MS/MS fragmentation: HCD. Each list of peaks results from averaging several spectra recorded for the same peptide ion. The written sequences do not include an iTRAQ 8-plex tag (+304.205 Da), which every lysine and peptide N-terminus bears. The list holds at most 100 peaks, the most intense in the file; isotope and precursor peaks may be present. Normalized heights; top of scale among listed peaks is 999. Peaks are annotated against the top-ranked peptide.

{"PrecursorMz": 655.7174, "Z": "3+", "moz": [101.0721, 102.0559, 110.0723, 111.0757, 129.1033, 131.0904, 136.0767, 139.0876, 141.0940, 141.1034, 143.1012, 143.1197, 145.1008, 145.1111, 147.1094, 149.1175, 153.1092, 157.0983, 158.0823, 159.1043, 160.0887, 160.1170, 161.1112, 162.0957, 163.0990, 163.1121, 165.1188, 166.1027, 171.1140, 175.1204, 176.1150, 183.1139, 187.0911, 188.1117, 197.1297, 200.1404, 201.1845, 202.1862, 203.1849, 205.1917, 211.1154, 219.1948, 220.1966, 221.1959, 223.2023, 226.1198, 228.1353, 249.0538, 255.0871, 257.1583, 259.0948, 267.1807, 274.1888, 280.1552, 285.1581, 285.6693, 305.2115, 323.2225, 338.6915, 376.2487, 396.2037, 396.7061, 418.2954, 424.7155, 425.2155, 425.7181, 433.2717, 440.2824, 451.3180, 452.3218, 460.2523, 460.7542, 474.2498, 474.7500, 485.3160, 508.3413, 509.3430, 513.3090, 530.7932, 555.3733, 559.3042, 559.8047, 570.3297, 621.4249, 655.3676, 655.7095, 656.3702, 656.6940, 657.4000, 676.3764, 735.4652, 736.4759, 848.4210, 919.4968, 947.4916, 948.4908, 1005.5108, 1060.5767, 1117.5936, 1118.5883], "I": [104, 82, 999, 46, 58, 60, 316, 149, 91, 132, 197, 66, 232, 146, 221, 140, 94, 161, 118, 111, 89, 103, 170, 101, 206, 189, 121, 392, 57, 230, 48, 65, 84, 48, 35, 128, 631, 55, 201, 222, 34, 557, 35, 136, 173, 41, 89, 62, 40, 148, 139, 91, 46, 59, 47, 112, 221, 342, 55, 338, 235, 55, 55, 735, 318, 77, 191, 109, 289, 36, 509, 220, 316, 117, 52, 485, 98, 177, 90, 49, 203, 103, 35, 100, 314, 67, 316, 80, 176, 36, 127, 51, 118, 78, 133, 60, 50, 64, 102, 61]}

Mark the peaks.
  110.0723 imm. H
  424.7155 b5++
  508.3413 y2
  376.2487 b1
  425.2155 b5++ iso1
  136.0767 imm. Y
  474.2498 b6++
  451.3180 y1
  396.2037 b4++
  305.2115 tag ion
  559.3042 b8++
  513.3090 b2
  257.1583 b2++
  947.4916 b6
  735.4652 y4
  848.4210 b5
  474.7500 b6++ iso1
  559.8047 b8++ iso1
  1117.5936 b8
  621.4249 y3
  509.3430 y2 iso1
  530.7932 b7++
  919.4968 a6
  425.7181 b5++ iso2
  655.7095 precursor+++
  1060.5767 b7
  1118.5883 b8 iso1
  948.4908 b6 iso1
  338.6915 b3++
  396.7061 b4++ iso1
  485.3160 a2
  736.4759 y4 iso1
  285.1581 GIN internal
  111.0757 imm. H iso1
  676.3764 b3
  452.3218 y1 iso1

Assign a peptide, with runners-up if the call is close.
AHYDGVLGINIGK [0.99]

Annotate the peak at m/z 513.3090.
It is b2 at m/z 513.3090: the first 2 residues (AH), charge 1+.

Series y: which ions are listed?
y1, y2, y3 and y4.

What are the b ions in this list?
b1, b2, b3, b4, b5, b6, b7 and b8.